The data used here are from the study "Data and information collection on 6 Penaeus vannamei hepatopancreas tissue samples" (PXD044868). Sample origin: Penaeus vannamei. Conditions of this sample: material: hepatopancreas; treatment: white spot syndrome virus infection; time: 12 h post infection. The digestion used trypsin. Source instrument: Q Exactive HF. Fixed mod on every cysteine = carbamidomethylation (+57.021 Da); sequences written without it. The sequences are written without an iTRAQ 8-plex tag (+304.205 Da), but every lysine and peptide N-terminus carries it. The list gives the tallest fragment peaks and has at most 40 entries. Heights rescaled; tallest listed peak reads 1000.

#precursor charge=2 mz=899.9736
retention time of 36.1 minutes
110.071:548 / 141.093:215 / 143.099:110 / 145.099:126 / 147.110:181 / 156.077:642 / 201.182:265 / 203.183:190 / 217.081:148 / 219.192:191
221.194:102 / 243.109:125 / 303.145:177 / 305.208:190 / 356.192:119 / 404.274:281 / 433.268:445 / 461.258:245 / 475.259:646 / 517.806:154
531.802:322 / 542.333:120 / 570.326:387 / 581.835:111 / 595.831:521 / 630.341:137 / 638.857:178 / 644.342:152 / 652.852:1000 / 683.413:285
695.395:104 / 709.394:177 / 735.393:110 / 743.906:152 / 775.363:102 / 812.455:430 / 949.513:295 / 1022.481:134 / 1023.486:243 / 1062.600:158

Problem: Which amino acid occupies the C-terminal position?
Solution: It is phenylalanine (F).

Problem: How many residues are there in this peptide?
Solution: Residue count: 12.

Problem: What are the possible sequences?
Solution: QHIEHLQNISEF (prob. 0.99)

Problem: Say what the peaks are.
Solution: immonium H (110.071); internal-SE (217.081); internal-QN (243.109); internal-LQN (356.192); b1 (433.268); b6 2+ (531.802); a2 (542.333); b2 (570.326); b7 2+ (595.831); b8-NH3 2+ (644.342); b8 2+ (652.852); b3 (683.413); b9 2+ (709.394); b10-H2O 2+ (743.906); b4 (812.455); b5 (949.513); b6 (1062.600)

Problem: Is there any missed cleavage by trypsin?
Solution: No, none.

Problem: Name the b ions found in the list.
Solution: b1, b2, b3, b4, b5, b6, b7, b8 and b9.